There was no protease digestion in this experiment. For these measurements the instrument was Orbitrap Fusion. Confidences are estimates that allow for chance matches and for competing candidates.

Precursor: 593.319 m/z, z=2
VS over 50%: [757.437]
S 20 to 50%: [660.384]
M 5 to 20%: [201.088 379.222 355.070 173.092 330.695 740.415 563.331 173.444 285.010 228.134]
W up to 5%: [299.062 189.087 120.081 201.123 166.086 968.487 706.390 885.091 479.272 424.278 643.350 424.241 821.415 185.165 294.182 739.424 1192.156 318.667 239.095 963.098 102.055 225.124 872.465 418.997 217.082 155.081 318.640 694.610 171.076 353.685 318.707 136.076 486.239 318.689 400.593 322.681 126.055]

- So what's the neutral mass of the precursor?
  First m/z − 1.00728, then × 2: 1184.623 Da.

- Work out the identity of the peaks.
  563.331	y5
660.384	y6
330.695	y6++
757.437	y7
379.222	y7++
872.465	y8
201.088	b2
740.415	y7-NH3
173.092	a2
155.081	internal PG
479.272	internal PPGAR
102.055	Imm-E
120.081	Imm-F

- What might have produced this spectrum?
  AELDPPGARFL, 0.99

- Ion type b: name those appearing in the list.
  b2.

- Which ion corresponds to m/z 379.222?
  What appears at m/z 379.222 is y7++, namely the last 7 residues (PPGARFL), charge 2+.